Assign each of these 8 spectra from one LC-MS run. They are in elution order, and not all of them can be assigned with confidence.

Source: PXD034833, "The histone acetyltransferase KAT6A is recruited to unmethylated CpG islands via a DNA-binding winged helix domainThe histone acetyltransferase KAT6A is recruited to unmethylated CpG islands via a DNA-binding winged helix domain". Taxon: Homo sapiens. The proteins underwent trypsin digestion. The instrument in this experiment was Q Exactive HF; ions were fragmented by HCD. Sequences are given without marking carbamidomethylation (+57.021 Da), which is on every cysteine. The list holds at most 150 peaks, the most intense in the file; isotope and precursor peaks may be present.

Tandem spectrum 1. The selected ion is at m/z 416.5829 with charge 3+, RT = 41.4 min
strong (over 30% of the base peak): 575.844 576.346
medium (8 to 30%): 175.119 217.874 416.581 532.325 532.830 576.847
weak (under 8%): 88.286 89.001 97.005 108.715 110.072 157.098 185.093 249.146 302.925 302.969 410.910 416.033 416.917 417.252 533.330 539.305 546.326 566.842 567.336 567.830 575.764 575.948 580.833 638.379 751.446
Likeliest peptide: PSGVRLVGGLHR
Estimated confidence: 99%
Organism: Homo sapiens
Explained peaks:
575.844 → y11++
576.346 → y11++ iso1
576.847 → y11++ iso2
532.325 → y10++
532.830 → y10++ iso1
175.119 → y1
416.581 → p+++
567.336 → y11-NH3++
157.098 → a2
539.305 → y5
566.842 → y11-H2O++
416.917 → p+++ iso1
110.072 → imm(H)
533.330 → y10++ iso2
185.093 → b2
638.379 → y6
249.146 → b5++
417.252 → p+++ iso2
410.910 → p-NH3+++
751.446 → y7

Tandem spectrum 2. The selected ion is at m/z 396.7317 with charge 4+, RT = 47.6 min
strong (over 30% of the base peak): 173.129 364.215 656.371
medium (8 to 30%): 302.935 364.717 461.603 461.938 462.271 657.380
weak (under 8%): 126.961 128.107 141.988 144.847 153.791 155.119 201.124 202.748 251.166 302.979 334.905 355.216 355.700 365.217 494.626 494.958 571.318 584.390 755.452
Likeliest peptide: TVAVRTLDPERLGR selected as M+1
Estimated confidence: 80%
Explained peaks:
364.215 → y6++
173.129 → a2
656.371 → y11++
364.717 → y6++ iso1
461.603 → y12+++
461.938 → y12+++ iso1
462.271 → y12+++ iso2
201.124 → b2
365.217 → y6++ iso2
251.166 → y4++
494.626 → y13+++
355.700 → y6-NH3++
494.958 → y13+++ iso1
355.216 → y6-H2O++

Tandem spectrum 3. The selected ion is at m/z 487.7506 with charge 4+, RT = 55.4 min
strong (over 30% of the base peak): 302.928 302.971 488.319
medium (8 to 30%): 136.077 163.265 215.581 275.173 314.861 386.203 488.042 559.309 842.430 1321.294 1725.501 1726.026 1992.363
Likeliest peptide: NVHSGSTFFKYYLQGAK selected as M+1
Estimated confidence: 60%
Explained peaks:
275.173 → y3
842.430 → y7
136.077 → imm(Y)
386.203 → y4-NH3
559.309 → y9++

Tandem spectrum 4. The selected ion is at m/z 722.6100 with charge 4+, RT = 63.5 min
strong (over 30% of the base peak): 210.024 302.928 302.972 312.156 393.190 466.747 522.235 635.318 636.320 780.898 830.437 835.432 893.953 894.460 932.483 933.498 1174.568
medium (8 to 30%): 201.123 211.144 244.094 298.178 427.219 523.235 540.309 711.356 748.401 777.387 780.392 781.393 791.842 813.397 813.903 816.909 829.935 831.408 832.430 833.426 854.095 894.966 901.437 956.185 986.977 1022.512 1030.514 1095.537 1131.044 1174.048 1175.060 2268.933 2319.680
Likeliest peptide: VTEPISAESGEQVERVNEPSILEMSR selected as M+1
Estimated confidence: 99%
Organism: Homo sapiens
Explained peaks:
635.318 → y5
932.483 → y8
466.747 → y8++
522.235 → y4
780.898 → y13++ iso1
835.432 → y7
636.320 → y5 iso1
312.156 → b3-H2O
894.460 → y15++ iso1
830.437 → y14++ iso1
893.953 → y15++
393.190 → y3
1174.568 → b22-NH3++
201.123 → b2
1030.514 → y18++
780.392 → y13++
1174.048 → y21++
427.219 → b4
211.144 → int(PI)
986.977 → y17++
748.401 → y6
1175.060 → b22-NH3++ iso1
829.935 → y14++
894.966 → y15++ iso2
781.393 → y13++ iso2
523.235 → y4 iso1
298.178 → int(PIS)
540.309 → b5
244.094 → int(NE)

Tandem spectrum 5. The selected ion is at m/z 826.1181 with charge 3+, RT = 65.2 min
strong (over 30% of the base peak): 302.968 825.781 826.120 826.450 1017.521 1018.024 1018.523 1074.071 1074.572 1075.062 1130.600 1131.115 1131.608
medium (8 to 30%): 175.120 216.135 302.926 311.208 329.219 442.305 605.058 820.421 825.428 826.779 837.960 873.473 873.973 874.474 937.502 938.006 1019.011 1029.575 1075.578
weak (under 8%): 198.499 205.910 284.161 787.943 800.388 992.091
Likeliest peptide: SKLICQATGFSPRQIQVSWLR selected as M+1
Estimated confidence: 90%
Organism: Homo sapiens
Explained peaks:
1018.024 → y17++ iso1
1017.521 → y17++
826.120 → p+++ iso1
826.450 → p+++ iso2
1018.523 → y17++ iso2
825.781 → p+++
1074.572 → y18++ iso1
1074.071 → y18++
1130.600 → y19++
938.006 → y16++ iso1
216.135 → b2
937.502 → y16++
873.473 → y15++
826.779 → p+++ iso3
873.973 → y15++ iso1
329.219 → b3
311.208 → b3-H2O
837.960 → y14++
442.305 → b4
874.474 → y15++ iso2
1029.575 → y8
175.120 → y1

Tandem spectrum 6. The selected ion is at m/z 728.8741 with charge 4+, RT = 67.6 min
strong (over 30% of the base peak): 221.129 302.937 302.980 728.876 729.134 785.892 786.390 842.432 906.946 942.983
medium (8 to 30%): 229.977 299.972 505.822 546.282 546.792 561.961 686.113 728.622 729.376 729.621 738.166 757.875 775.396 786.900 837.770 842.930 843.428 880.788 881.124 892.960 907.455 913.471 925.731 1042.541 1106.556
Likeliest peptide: GNTEGLQKSLAELGGHLDQQVEEFRR selected as M+1
Estimated confidence: 60%
Explained peaks:
786.390 → y13++ iso1
785.892 → y13++
842.432 → y14++
906.946 → y15++
729.134 → p++++ iso2
728.876 → p++++ iso1
842.930 → y14++ iso1
728.622 → p++++
907.455 → y15++ iso1
843.428 → y14++ iso2
546.282 → y8++
1042.541 → y18++
1106.556 → y19++
561.961 → y14+++

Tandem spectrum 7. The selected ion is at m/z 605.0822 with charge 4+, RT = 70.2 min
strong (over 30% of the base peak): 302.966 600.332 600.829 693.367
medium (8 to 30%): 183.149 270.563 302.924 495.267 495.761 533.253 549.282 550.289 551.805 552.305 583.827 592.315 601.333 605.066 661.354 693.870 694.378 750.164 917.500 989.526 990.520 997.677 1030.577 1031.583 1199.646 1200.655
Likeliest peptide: KFICPLTGLWPINTLKCTPR selected as M+2
Estimated confidence: 90%
Organism: Homo sapiens
Explained peaks:
600.332 → y10++
600.829 → y10++ iso1
693.367 → y11++
693.870 → y11++ iso1
1199.646 → y10
1030.577 → b9
917.500 → b8
549.282 → b4
989.526 → y8
601.333 → y10++ iso2
661.354 → y5
1200.655 → y10 iso1
552.305 → y9++ iso1
551.805 → y9++
533.253 → y4
1031.583 → b9 iso1
550.289 → b4 iso1
495.267 → y8++
694.378 → y11++ iso2

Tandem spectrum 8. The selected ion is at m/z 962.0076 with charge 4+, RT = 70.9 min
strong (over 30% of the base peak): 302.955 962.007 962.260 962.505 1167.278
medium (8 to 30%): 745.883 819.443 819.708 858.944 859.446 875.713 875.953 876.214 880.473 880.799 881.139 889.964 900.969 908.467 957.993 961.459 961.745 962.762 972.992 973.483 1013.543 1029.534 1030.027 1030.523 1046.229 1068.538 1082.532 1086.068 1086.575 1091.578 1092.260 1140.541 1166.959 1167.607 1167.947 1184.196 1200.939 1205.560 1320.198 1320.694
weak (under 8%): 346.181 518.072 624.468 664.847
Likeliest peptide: MLTPEHVFIHPGWKLLEVPEGRTNFDNDIALVR selected as M+1
Estimated confidence: 90%
Organism: Homo sapiens
Explained peaks:
880.473 → y23+++
880.799 → y23+++ iso1
1166.959 → y30+++
1086.575 → y19++ iso1
1030.027 → y18++ iso1
1086.068 → y19++
1320.694 → y23++ iso1
1029.534 → y18++
859.446 → y15++ iso1
881.139 → y23+++ iso2
1320.198 → y23++
858.944 → y15++
745.883 → y13++
908.467 → y16++
1030.523 → y18++ iso2
972.992 → y17++
1091.578 → y28+++
1068.538 → b9
346.181 → b3